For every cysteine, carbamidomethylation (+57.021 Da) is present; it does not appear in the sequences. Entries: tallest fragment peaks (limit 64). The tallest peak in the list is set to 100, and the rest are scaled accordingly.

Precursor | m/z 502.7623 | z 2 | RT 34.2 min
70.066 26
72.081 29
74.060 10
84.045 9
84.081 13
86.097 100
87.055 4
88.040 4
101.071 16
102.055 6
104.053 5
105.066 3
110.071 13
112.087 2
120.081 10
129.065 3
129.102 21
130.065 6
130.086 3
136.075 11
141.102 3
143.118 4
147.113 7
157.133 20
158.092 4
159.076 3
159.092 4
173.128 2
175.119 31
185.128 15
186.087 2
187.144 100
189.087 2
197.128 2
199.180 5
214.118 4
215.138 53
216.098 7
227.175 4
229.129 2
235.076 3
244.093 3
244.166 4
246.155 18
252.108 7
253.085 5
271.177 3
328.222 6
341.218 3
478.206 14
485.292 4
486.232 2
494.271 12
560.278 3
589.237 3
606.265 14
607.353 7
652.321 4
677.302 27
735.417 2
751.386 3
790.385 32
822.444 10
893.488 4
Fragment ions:
ion	m/z
y1+	175.119
y4+	478.206
y5+	606.265
y6+	677.302
y7+	790.385
b2+	215.138
b3+	328.222
y1-NH3+	158.092
y5-NH3+	589.237
b2-H2O+	197.128
a1+	74.060
a2+	187.144
internal LA-CO	157.133
internal LA	185.128
internal QG	186.087
internal LL-CO	199.180
internal LL	227.175
imm Q-NH3	84.045
imm L/I	86.097
imm D	88.040
imm Q	101.071
imm M	104.053
imm R-NH3	112.087
Peptide: TLLAQGMDR
Estimated confidence: secure
Bonds covered: 5 of 8
Protein's organism: Homo sapiens
Precursor neutral mass: 1003.510 Da

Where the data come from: Organism: Homo sapiens. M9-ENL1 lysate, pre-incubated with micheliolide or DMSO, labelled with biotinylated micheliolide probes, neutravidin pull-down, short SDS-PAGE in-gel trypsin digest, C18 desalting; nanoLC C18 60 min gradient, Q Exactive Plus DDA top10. Recorded for this sample: strain: M9-ENL1; material: cell lysate; extract: neutravidin pull-down with biotinylated micheliolide probe. Enzymatic digestion was performed using trypsin. Acquired on Q Exactive Plus with HCD.